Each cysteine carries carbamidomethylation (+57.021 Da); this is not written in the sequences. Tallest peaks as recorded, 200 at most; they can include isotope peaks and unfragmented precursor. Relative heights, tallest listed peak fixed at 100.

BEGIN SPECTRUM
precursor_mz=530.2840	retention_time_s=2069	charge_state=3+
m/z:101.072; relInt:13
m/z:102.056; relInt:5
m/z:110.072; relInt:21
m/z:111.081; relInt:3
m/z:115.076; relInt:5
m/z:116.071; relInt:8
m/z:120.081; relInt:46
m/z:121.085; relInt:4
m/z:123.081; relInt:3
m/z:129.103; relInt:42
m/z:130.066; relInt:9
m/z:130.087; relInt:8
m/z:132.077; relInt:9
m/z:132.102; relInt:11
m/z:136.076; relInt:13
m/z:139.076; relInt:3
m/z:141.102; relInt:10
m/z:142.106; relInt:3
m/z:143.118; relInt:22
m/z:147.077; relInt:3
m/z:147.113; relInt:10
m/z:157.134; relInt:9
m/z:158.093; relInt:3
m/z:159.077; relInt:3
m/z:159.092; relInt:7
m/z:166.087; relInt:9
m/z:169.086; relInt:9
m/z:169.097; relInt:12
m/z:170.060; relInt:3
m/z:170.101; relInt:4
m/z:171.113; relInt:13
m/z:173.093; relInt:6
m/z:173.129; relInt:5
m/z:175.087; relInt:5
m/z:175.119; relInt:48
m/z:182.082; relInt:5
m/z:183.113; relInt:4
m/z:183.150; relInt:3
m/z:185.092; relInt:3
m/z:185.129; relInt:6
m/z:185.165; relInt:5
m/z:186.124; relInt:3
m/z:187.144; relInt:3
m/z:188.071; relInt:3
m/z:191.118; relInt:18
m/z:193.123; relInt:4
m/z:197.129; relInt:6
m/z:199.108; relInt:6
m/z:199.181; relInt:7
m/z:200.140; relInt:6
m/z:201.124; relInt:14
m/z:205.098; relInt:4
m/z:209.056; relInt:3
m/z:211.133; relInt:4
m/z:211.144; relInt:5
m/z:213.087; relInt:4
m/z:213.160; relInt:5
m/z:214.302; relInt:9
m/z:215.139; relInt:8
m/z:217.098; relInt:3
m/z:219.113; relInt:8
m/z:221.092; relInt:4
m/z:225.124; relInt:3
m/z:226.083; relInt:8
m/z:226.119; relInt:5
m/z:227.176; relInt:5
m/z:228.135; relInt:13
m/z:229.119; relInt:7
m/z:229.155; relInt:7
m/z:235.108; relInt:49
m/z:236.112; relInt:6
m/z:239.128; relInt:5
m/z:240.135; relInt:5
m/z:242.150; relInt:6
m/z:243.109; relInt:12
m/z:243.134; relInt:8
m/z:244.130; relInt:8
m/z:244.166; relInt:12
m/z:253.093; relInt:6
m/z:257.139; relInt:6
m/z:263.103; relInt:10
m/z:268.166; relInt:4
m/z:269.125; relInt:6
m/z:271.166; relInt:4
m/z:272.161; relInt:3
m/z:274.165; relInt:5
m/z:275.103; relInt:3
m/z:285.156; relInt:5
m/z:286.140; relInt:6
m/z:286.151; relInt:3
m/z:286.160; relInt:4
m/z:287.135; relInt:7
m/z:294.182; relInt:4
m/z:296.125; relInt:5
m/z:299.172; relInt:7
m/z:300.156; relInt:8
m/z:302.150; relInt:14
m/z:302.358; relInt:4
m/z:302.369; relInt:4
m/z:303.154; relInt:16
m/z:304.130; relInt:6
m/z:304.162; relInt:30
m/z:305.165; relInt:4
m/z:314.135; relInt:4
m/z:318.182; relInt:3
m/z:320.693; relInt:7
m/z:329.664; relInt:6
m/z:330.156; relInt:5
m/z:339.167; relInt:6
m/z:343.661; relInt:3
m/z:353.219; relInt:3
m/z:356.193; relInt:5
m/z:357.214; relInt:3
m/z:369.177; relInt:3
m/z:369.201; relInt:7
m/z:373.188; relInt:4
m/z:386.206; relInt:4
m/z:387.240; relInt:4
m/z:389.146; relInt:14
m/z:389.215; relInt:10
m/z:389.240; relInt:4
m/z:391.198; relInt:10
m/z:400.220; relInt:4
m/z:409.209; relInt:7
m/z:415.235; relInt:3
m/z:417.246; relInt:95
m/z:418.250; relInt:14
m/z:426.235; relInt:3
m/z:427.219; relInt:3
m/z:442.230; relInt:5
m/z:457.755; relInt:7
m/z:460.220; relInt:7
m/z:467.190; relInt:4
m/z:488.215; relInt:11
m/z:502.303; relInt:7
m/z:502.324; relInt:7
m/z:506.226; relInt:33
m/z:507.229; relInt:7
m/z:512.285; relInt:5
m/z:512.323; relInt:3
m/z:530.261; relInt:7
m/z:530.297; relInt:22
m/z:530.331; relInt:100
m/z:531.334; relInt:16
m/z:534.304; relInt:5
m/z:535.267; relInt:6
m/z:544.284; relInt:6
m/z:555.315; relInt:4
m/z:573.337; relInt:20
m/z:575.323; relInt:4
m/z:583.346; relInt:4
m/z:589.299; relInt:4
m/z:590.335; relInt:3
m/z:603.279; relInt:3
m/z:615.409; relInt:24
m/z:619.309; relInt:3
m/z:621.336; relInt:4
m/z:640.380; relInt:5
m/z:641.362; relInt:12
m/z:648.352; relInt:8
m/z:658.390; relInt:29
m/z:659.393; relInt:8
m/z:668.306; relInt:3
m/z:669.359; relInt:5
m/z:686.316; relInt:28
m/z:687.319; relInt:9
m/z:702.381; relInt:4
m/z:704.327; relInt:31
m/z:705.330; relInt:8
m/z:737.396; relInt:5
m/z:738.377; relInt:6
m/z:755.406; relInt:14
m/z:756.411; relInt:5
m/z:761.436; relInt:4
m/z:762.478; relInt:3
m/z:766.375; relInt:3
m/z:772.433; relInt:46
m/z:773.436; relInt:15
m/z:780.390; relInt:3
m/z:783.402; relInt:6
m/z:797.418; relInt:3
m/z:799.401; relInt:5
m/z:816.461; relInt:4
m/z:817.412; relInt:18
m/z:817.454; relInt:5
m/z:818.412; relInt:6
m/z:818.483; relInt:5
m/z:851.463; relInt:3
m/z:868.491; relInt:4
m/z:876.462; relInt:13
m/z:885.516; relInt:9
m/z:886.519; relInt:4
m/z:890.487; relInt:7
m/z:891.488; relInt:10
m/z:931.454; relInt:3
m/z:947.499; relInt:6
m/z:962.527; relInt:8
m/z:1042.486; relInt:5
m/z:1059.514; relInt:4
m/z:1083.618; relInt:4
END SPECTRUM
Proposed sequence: DFKDPTLNQLIER
Confidence: 0.99
Modifications: none | Elemental formula: C70H113N19O23 | Monoisotopic mass: 1587.8257 Da | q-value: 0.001 | Measured neutral mass: 1587.830 Da
Assigned peaks:
ion	m/z
imm Q	101.072
imm E	102.056
imm F	120.081
imm F iso1	121.085
y1-NH3	158.093
int. PT-CO	171.113
y1	175.119
int. DP-CO	185.092
int. TL-CO	187.144
int. TL-H2O	197.129
int. PT	199.108
int. LI-CO	199.181
int. LN-CO	200.140
int. DP	213.087
int. TL	215.139
int. IE-H2O	225.124
int. LI	227.176
int. LN	228.135
a2	235.108
a2 iso1	236.112
int. QL	242.150
int. NQ	243.109
int. IE	243.134
int. KD	244.130
b2	263.103
y2-H2O	286.151
y2-NH3	287.135
int. DPT-H2O	296.125
y2	304.162
y2 iso1	305.165
int. DPT	314.135
y5-H2O++	320.693
b6-H2O++	343.661
int. LNQ	356.193
b3-H2O	373.188
b3	391.198
y3-NH3	400.220
b7++	409.209
y3	417.246
y3 iso1	418.250
int. PTLN	426.235
int. DPTL	427.219
int. KDPT	442.230
b4-H2O	488.215
b4	506.226
b4 iso1	507.229
y4-H2O	512.323
b5	603.279
y5-H2O	640.380
y5-NH3	641.362
y5	658.390
y5 iso1	659.393
b6-H2O	686.316
b6-H2O iso1	687.319
b6	704.327
b6 iso1	705.330
y6-NH3	755.406
y6-NH3 iso1	756.411
y6	772.433
y6 iso1	773.436
b7-H2O	799.401
b7	817.412
b7 iso1	818.412
y7-NH3	868.491
y7	885.516
y7 iso1	886.519
b8	931.454
b9-NH3	1042.486
b9	1059.514
y9	1083.618

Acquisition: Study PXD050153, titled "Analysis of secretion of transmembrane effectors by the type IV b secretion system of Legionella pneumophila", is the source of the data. The sample was taken from Legionella pneumophila. Protease used: trypsin. Tandem mass spectra were obtained on Q Exactive by means of HCD fragmentation.